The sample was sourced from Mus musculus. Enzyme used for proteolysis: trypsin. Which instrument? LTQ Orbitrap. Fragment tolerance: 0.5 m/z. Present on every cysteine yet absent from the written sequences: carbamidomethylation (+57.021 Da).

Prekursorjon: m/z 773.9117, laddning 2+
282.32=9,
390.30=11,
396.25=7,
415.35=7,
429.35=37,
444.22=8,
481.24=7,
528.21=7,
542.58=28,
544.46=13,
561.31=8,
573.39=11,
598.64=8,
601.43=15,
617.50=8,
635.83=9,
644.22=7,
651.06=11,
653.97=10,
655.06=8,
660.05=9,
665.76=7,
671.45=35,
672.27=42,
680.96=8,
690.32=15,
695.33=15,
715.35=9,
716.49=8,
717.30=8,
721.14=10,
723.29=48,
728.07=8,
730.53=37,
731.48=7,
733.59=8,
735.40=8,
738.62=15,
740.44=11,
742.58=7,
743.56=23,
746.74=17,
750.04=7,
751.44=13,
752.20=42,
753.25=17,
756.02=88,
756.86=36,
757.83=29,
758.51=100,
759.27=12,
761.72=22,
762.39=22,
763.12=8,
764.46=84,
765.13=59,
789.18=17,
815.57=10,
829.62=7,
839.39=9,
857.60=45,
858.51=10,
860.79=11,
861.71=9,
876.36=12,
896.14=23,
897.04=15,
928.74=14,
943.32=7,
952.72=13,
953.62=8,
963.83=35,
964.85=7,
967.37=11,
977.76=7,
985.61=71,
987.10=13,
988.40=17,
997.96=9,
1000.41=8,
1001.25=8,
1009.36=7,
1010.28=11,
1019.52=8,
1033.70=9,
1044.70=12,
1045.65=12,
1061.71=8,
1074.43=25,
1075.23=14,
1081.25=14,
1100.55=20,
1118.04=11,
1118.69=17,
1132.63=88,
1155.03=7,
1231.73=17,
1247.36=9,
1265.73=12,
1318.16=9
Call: EVSVFGAVSELFTR(+6)
Match probability: 99%
Mods: a heavy SILAC label on R14; Monoisotopic mass: 1545.8134 Da; Precursor error: -3.0 ppm; Cleavages seen: 10 of 13; Protein match: Hydroxymethylglutaryl-CoA lyase, mitochondrial (Hmgcl, P38060); Protein positions: 123-136; Species: Mus musculus; Residues the ladder does not order: E1-V2, E10-L11, T13-R14
Peaks accounted for:
y2	282.32
y3	429.35
y5	671.45
y6	758.51
y7	857.60
y8	928.74
y9	985.61
y10	1132.63
y11	1231.73
y12^2+	660.05
b4	415.35
b11	1118.69
b12	1265.73
y6-H2O	740.44
b5-H2O	544.46
b6-H2O	601.43
b11-H2O	1100.55
p-H2O^2+	764.46